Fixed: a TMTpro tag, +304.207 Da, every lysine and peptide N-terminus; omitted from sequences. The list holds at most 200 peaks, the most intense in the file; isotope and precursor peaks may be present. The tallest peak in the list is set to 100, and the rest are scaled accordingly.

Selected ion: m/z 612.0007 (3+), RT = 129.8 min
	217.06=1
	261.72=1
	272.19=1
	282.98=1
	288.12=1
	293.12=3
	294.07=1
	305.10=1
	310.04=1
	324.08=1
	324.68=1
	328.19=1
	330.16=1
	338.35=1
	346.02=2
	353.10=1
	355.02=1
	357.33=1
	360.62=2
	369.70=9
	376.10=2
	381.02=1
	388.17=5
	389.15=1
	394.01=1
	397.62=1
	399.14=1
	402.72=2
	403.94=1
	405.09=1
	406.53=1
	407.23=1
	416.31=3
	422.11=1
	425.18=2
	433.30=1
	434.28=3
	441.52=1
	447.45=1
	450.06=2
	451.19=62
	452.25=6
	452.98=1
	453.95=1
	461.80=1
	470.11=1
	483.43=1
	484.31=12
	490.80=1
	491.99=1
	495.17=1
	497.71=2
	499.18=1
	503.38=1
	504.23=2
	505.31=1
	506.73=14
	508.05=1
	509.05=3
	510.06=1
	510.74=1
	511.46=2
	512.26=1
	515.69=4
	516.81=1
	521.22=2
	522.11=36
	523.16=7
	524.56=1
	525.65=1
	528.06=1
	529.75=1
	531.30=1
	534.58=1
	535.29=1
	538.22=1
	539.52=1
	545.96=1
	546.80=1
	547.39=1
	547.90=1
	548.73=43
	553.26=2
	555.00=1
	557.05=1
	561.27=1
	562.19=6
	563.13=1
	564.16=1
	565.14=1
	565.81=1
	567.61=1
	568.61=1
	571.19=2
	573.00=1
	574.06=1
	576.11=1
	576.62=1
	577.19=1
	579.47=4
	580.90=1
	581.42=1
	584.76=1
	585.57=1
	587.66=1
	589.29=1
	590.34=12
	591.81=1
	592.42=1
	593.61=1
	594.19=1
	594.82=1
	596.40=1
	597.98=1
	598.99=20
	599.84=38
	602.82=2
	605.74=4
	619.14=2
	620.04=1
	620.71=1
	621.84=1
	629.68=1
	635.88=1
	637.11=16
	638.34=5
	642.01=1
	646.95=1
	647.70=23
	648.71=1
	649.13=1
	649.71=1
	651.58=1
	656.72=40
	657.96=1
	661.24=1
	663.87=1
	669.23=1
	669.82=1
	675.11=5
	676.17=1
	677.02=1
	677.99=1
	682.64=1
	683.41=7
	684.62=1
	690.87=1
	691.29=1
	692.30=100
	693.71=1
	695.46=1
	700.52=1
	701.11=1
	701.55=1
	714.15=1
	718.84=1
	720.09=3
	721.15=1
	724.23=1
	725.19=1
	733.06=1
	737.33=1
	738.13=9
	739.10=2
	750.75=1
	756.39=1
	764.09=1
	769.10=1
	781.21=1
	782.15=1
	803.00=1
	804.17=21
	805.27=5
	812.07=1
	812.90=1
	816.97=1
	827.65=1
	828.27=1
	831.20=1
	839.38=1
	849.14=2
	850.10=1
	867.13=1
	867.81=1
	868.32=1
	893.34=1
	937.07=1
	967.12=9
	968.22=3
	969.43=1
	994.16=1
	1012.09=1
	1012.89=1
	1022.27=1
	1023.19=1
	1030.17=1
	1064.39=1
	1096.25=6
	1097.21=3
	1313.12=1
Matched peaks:
mz,ion
451.19,y(1)
522.11,y(2)
637.11,y(3)
738.13,y(4)
369.70,y(4)²⁺
434.28,y(5)²⁺
515.69,y(6)²⁺
562.19,b(2)
675.11,b(3)
804.17,b(4)
967.12,b(5)
484.31,b(5)²⁺
1096.25,b(6)
548.73,b(6)²⁺
598.99,b(7)²⁺
656.72,b(8)²⁺
692.30,b(9)²⁺
720.09,y(4)-H2O
506.73,y(6)-H2O²⁺
590.34,b(7)-H2O²⁺
647.70,b(8)-H2O²⁺
605.74,prec-H2O³⁺
452.25,y(1) iso1
523.16,y(2) iso1
563.13,b(2) iso1
676.17,b(3) iso1
721.15,y(4)-H2O iso1
739.10,y(4) iso1
805.27,b(4) iso1
968.22,b(5) iso1
1097.21,b(6) iso1
Assignment: AWLEYETDAK (very strong)
Precursor error: -0.2 ppm | Bonds covered: 8 of 9 | Observed mass: 1832.980 Da

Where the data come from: The sample was obtained from Bacillus phage SPO1. Infected lysate plus ligand (200 µM) heated 48–58 °C; soluble fraction reduced, alkylated, precipitated, trypsin/LysC digested, TMTpro 16-plex labelled, pooled, high-pH fractionated (6); Orbitrap Eclipse with FAIMS, 180-min nanoLC, SPS-MS3 quantification. Recorded for this sample: material: phage-infected cell lysate; extract: soluble protein after heat treatment (PISA); multiplexed conditions: buffer control, 3′3′-cGAMP 200 µM, 3′3′-cGG 200 µM; heat gradient 48–58 °C. Peptides were produced with trypsin as the protease. Instrument: Orbitrap Eclipse; fragmentation: CID. Fragment masses are of low resolution, good to about 0.5 m/z.